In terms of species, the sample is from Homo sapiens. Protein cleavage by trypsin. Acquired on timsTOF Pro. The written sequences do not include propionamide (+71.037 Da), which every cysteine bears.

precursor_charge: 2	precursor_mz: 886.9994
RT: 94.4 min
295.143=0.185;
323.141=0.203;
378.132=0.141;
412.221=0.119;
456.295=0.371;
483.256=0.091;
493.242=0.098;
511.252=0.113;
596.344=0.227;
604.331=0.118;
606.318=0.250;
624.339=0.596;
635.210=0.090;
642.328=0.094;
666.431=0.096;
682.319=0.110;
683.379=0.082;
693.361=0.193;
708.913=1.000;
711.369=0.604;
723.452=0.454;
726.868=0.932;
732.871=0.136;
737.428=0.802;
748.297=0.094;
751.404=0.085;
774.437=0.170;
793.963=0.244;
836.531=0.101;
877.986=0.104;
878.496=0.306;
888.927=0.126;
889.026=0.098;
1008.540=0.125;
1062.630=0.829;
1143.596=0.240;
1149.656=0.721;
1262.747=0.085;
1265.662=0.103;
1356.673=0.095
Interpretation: N[Deamidated]ALGPGLSPELGPLPALR
Confidence: 99%
Modifications: deamidation on N1; Share of listed intensity explained: 69%; Backbone bonds with an ion: 10 of 17; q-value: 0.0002; Protein match: Leucine-rich repeat-containing protein 47 (LRRC47, Q8N1G4); Protein's organism: Homo sapiens; Neutral mass: 1771.984 Da
Fragment matches:
295.143=0.185 "none";
323.141=0.203 "none";
378.132=0.141 "none";
412.221=0.119 "none";
456.295=0.371 "y4";
483.256=0.091 "a6";
493.242=0.098 "b6-H2O";
511.252=0.113 "b6";
596.344=0.227 "a7";
604.331=0.118 "none";
606.318=0.250 "b7-H2O";
624.339=0.596 "b7";
635.210=0.090 "none";
642.328=0.094 "none";
666.431=0.096 "y6";
682.319=0.110 "none";
683.379=0.082 "none";
693.361=0.193 "b8-H2O";
708.913=1.000 "y14++";
711.369=0.604 "b8";
723.452=0.454 "y7";
726.868=0.932 "none";
732.871=0.136 "none";
737.428=0.802 "y15++";
748.297=0.094 "none";
751.404=0.085 "none";
774.437=0.170 "none";
793.963=0.244 "y16++";
836.531=0.101 "y8";
877.986=0.104 "precursor-H2O++";
878.496=0.306 "precursor-NH3++";
888.927=0.126 "none";
889.026=0.098 "none";
1008.540=0.125 "none";
1062.630=0.829 "y10";
1143.596=0.240 "none";
1149.656=0.721 "y11";
1262.747=0.085 "y12";
1265.662=0.103 "none";
1356.673=0.095 "none"